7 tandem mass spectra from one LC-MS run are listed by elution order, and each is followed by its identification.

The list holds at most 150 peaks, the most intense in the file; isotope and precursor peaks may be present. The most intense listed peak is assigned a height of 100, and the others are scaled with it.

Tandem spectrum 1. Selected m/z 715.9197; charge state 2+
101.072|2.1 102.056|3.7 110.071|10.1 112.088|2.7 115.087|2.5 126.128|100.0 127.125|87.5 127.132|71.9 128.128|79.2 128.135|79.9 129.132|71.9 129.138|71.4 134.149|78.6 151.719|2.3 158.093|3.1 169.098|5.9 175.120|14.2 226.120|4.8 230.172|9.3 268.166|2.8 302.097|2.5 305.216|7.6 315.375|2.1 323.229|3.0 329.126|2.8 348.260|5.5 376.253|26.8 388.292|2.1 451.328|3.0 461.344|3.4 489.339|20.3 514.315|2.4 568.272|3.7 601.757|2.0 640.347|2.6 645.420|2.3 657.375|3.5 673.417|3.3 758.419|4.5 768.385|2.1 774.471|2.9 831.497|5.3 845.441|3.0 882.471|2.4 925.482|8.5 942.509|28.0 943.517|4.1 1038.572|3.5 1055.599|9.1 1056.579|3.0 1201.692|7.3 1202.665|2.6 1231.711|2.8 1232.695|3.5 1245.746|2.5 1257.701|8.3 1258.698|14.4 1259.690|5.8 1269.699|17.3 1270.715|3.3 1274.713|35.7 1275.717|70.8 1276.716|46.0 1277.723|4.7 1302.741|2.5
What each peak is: 175.120 is y1 +R, 657.375 is y6, 758.419 is y7 +T, 845.441 is y8 +S, 942.509 is y9 +P, 1055.599 is y10 +L, 376.253 is b1 +[TMTpro]-A, 489.339 is b2 +L, 673.417 is b4 +PS, 774.471 is b5 +T, 831.497 is b6 +G, 158.093 is y1-NH3, 640.347 is y6-NH3, 925.482 is y9-NH3, 1038.572 is y10-NH3, 348.260 is a1, 461.344 is a2, 568.272 is PSTGPQ internal, 101.072 is imm. Q, 112.088 is imm. R-NH3, 305.216 is tag ion, 126.128 is reporter ion, 127.125 is reporter ion, 127.132 is reporter ion, 128.128 is reporter ion, 128.135 is reporter ion, 129.132 is reporter ion, 129.138 is reporter ion, 134.149 is reporter ion, 943.517 is y9 isotope
Likeliest peptide: [TMTpro]-ALPSTGPQSLR
Est. probability: 0.99
Other possibilities: n/a

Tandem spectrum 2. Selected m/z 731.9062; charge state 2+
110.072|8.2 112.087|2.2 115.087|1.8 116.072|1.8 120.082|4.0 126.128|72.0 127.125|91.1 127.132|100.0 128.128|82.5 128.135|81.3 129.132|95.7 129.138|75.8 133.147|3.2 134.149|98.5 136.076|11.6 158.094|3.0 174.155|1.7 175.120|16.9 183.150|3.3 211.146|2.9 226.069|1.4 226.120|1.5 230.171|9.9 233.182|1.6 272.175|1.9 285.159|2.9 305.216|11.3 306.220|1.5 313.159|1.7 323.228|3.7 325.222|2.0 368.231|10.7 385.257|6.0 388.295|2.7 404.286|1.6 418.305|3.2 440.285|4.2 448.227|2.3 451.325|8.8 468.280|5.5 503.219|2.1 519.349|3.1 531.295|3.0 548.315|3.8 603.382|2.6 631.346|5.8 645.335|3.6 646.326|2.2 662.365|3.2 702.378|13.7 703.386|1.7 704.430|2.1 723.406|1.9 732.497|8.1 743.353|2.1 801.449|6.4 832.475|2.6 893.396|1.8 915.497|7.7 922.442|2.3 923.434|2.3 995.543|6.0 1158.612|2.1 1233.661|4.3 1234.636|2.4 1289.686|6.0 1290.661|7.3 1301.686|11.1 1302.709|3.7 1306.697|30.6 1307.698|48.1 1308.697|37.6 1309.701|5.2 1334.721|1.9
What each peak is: 175.120 is y1 +R, 385.257 is y3 +PL, 548.315 is y4 +Y, 662.365 is y5 +N, 832.475 is y7 +AV, 995.543 is y8 +Y, 468.280 is b1 +[TMTpro]-Y, 631.346 is b2 +Y, 702.378 is b3 +A, 801.449 is b4 +V, 915.497 is b5 +N, 158.094 is y1-NH3, 368.231 is y3-NH3, 531.295 is y4-NH3, 645.335 is y5-NH3, 440.285 is a1, 723.406 is precursor-NH3++, 285.159 is AVN internal, 112.087 is imm. R-NH3, 136.076 is imm. Y, 305.216 is tag ion, 126.128 is reporter ion, 127.125 is reporter ion, 127.132 is reporter ion, 128.128 is reporter ion, 128.135 is reporter ion, 129.132 is reporter ion, 129.138 is reporter ion, 133.147 is reporter ion, 134.149 is reporter ion, 306.220 is tag ion isotope, 703.386 is b3 isotope
Likeliest peptide: [TMTpro]-YYAVNYPLR
Est. probability: 0.99
Other possibilities: n/a

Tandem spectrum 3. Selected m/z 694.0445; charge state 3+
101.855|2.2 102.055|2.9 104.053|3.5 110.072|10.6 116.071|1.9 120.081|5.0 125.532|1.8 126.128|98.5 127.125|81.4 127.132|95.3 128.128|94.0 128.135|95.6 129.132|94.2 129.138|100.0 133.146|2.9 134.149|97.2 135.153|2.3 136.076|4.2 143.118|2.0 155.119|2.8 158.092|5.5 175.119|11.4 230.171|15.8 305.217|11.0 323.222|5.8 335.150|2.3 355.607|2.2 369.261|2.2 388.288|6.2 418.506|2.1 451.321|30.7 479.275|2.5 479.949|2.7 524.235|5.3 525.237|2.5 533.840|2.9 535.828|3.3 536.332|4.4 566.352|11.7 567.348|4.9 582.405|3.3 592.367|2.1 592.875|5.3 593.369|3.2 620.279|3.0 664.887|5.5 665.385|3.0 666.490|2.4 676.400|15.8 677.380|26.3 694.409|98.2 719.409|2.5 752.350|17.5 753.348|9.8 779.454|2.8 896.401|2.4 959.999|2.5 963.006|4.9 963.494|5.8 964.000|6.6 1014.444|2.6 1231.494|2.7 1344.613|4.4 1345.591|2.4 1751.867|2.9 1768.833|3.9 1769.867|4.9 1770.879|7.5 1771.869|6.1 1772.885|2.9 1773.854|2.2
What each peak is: 175.119 is y1 +R, 524.235 is y4 +MSM, 752.350 is y6 +VE, 1014.444 is y8 +FD, 369.261 is b1++ +[TMTpro]-K[TMTpro], 533.840 is b4++ +LSE, 664.887 is b6++ +FD, 158.092 is y1-NH3, 102.055 is imm. E, 104.053 is imm. M, 120.081 is imm. F, 305.217 is tag ion, 126.128 is reporter ion, 127.125 is reporter ion, 127.132 is reporter ion, 128.128 is reporter ion, 128.135 is reporter ion, 129.132 is reporter ion, 129.138 is reporter ion, 133.146 is reporter ion, 134.149 is reporter ion, 135.153 is reporter ion, 525.237 is y4 isotope, 665.385 is b6++ isotope, 753.348 is y6 isotope
Likeliest peptide: [TMTpro]-K[TMTpro]LSEFDVEMSMR
Est. probability: 0.90
Other possibilities: n/a

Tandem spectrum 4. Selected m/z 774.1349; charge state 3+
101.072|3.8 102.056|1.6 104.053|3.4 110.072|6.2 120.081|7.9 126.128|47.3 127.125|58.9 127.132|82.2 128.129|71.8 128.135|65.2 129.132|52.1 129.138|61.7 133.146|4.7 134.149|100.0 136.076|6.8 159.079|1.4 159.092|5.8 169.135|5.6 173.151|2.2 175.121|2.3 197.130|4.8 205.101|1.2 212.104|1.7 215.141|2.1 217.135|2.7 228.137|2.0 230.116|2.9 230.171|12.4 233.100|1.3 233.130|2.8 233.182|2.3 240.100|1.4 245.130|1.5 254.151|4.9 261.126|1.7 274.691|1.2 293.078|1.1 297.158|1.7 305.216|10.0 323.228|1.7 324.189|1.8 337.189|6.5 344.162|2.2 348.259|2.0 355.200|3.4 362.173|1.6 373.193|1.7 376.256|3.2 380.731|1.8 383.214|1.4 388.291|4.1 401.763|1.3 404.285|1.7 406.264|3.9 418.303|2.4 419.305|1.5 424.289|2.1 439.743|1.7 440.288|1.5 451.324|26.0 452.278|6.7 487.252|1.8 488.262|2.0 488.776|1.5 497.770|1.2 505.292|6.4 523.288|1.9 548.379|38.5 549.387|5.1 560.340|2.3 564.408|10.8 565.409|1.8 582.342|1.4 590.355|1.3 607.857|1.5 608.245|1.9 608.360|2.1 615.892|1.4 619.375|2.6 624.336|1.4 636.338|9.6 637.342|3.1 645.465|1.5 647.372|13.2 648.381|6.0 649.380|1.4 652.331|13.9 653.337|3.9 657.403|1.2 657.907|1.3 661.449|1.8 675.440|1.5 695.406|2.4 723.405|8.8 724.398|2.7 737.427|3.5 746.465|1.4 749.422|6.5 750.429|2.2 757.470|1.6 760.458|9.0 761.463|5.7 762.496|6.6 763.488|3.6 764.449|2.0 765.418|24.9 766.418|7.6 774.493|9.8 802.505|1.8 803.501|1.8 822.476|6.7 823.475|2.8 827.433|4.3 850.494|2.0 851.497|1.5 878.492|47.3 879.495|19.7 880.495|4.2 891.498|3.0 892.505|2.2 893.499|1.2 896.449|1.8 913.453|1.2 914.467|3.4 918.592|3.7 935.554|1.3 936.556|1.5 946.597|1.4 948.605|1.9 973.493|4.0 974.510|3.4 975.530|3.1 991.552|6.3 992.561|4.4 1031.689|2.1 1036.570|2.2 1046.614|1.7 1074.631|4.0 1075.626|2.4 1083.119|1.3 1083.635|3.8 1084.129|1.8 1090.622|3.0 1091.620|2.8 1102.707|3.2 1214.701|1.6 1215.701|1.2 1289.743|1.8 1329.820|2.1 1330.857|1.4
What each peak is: 451.324 is y1 +K[TMTpro], 548.379 is y2 +P, 274.691 is y2++, 661.449 is y3 +L, 762.496 is y4 +T, 523.288 is b2 +[TMTpro]-SM, 652.331 is b3 +E, 765.418 is b4 +I, 878.492 is b5 +L, 1074.631 is b7 +PV, 1214.701 is b9-H2O, 624.336 is a3, 254.151 is PVG internal, 355.200 is PVGT internal, 102.056 is imm. E, 104.053 is imm. M, 305.216 is tag ion, 126.128 is reporter ion, 127.125 is reporter ion, 127.132 is reporter ion, 128.129 is reporter ion, 128.135 is reporter ion, 129.132 is reporter ion, 129.138 is reporter ion, 133.146 is reporter ion, 134.149 is reporter ion, 549.387 is y2 isotope, 653.337 is b3 isotope, 766.418 is b4 isotope, 879.495 is b5 isotope, 880.495 is b5 2nd isotope, 1075.626 is b7 isotope, 1215.701 is b9-H2O isotope
Likeliest peptide: [TMTpro]-SMEILPVGTLNVTLPK[TMTpro]
Est. probability: 0.99
Other possibilities: n/a

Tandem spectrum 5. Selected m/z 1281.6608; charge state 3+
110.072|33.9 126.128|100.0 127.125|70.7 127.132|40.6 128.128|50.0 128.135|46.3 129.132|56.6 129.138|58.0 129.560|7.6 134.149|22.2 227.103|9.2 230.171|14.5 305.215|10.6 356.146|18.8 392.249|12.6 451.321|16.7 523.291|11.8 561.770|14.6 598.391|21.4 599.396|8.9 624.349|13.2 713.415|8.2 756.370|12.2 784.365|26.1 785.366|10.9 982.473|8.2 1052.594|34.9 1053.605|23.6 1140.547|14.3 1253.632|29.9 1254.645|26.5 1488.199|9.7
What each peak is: 451.321 is y1 +K[TMTpro], 598.391 is y2 +F, 713.415 is y3 +D, 1052.594 is y6 +PLE, 392.249 is b1 +[TMTpro]-S, 523.291 is b2 +M, 624.349 is b3 +T, 784.365 is b4 +C[Carbamidomethyl], 982.473 is b6 +PT, 1140.547 is b8 +TG, 1253.632 is b9 +I, 756.370 is a4, 227.103 is PE internal, 356.146 is PEE internal, 110.072 is imm. H, 305.215 is tag ion, 126.128 is reporter ion, 127.125 is reporter ion, 127.132 is reporter ion, 128.128 is reporter ion, 128.135 is reporter ion, 129.132 is reporter ion, 129.138 is reporter ion, 134.149 is reporter ion, 599.396 is y2 isotope, 785.366 is b4 isotope, 1053.605 is y6 isotope, 1254.645 is b9 isotope
Likeliest peptide: [TMTpro]-SMTC[Carbamidomethyl]PTTGIPEEMLTHIGSVASSVPLEDFK[TMTpro]
Est. probability: 0.90
Other possibilities: n/a

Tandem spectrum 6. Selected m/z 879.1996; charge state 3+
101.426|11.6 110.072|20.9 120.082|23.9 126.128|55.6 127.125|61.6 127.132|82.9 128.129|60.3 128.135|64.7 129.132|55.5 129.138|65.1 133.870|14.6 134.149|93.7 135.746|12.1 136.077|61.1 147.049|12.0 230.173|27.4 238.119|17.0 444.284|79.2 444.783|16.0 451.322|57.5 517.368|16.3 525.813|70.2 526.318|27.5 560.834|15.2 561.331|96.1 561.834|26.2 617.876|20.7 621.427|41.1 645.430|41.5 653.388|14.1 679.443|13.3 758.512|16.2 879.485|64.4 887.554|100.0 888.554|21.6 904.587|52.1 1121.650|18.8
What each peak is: 451.322 is y1 +K[TMTpro], 621.427 is y3 +GI, 904.587 is y6 +PSV, 517.368 is b2 +[TMTpro]-LV, 645.430 is b3 +Q, 758.512 is b4 +I, 887.554 is b5 +E, 1121.650 is b7 +YA, 444.284 is y6-NH3++, 136.077 is imm. Y, 126.128 is reporter ion, 127.125 is reporter ion, 127.132 is reporter ion, 128.129 is reporter ion, 128.135 is reporter ion, 129.132 is reporter ion, 129.138 is reporter ion, 134.149 is reporter ion, 444.783 is y6-NH3++ isotope, 888.554 is b5 isotope
Likeliest peptide: [TMTpro]-LVQIEYALAAVAGGAPSVGIK[TMTpro]
Est. probability: 0.90
Other possibilities: n/a

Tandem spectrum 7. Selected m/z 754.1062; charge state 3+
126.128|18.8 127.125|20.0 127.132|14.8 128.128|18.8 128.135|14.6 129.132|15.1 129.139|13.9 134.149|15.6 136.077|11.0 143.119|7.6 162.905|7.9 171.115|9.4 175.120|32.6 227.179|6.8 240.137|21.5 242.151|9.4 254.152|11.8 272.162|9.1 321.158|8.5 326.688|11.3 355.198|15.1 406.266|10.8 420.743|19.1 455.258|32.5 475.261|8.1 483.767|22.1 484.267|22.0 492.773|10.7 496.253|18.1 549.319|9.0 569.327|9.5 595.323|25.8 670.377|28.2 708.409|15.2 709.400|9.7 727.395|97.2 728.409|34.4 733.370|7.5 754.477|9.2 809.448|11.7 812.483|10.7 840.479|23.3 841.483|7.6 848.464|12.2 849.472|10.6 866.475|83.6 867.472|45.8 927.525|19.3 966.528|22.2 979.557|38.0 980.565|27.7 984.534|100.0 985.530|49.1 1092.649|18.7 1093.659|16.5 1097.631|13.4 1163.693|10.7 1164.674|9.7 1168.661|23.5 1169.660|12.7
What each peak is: 175.120 is y1 +R, 496.253 is y4 +SAY, 595.323 is y5 +V, 708.409 is y6 +I, 809.448 is y7 +T, 866.475 is y8 +G, 979.557 is y9 +L, 1092.649 is y10 +L, 1163.693 is y11 +A, 406.266 is b1 +[TMTpro]-T, 569.327 is b2 +Y, 670.377 is b3 +T, 727.395 is b4 +G, 840.479 is b5 +L, 927.525 is b6 +S, 984.534 is b7 +G, 1097.631 is b8 +L, 1168.661 is b9 +A, 321.158 is y2-NH3, 848.464 is y8-H2O, 709.400 is b4-H2O, 966.528 is b7-H2O, 812.483 is a5, 143.119 is GL-CO internal, 171.115 is GL internal, 227.179 is LL internal, 242.151 is GLA internal, 254.152 is TGL-H2O internal, 272.162 is TGL internal, 136.077 is imm. Y, 126.128 is reporter ion, 127.125 is reporter ion, 127.132 is reporter ion, 128.128 is reporter ion, 128.135 is reporter ion, 129.132 is reporter ion, 129.139 is reporter ion, 134.149 is reporter ion, 841.483 is b5 isotope, 849.472 is y8-H2O isotope, 867.472 is y8 isotope, 980.565 is y9 isotope, 985.530 is b7 isotope, 1093.659 is y10 isotope, 1169.660 is b9 isotope
Likeliest peptide: [TMTpro]-TYTGLSGLALLGTIVSAYR
Est. probability: 0.99
Other possibilities: n/a

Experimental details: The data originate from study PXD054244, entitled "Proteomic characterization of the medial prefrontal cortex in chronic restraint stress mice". Organism(s): Mus musculus. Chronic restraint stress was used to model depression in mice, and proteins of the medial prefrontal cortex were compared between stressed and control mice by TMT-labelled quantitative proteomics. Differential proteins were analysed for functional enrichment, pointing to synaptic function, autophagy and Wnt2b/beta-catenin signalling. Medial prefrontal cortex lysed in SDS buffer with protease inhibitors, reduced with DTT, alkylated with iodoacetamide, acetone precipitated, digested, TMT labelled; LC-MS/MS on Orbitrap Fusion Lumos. The sample: material: medial prefrontal cortex. Digestion of the proteins employed trypsin. MS instrument: Orbitrap Fusion Lumos.